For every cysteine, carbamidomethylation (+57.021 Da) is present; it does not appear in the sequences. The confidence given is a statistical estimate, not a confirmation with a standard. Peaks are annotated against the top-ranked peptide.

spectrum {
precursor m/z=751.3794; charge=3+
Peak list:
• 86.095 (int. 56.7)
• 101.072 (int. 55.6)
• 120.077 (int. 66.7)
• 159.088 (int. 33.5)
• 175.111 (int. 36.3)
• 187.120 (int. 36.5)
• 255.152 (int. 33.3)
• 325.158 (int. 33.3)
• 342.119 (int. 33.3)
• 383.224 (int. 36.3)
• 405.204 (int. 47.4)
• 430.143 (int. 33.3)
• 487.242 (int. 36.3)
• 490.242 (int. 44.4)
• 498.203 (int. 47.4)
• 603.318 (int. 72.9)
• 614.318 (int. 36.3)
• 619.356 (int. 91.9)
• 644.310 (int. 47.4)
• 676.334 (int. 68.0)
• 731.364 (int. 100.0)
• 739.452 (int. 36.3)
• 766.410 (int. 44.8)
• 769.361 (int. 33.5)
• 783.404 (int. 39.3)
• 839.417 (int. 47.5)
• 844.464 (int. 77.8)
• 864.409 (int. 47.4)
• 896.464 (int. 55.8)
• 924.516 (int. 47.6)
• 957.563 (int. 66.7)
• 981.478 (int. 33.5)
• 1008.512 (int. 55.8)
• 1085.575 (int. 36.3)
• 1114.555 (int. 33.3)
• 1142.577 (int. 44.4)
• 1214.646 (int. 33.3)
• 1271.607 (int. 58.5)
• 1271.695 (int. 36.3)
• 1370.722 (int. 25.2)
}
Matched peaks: y3 at 490.242 | y4 at 603.318 | y6 at 844.464 | y7 at 957.563 | y9 at 1214.646 | y10 at 1271.695 | y11 at 1370.722 | b9 at 981.478 | b8-H2O at 864.409 | imm(L/I) at 86.095
Sequences that fit:
* DGQELEPLVGEQLLQLWER (prob. 0.90)
Mods: none
Elemental formula: C100H158N26O33
Precursor error: -14.2 ppm
Explained intensity: 26%
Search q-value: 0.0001

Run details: Taxon: Homo sapiens. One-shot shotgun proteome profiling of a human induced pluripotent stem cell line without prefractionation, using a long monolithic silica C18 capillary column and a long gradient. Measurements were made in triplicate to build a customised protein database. Tryptic digest of 4 µg cell lysate injected directly onto a 2 m, 100 µm i.d. monolithic silica C18 capillary column; 8 h gradient at 500 nL/min; TripleTOF 5600. Experimental condition: strain: 201B7 induced pluripotent stem cell line (passage 32); material: cell lysate tryptic digest. The protein sample was treated with trypsin for digestion. Mass spectrometer used: TripleTOF 5600.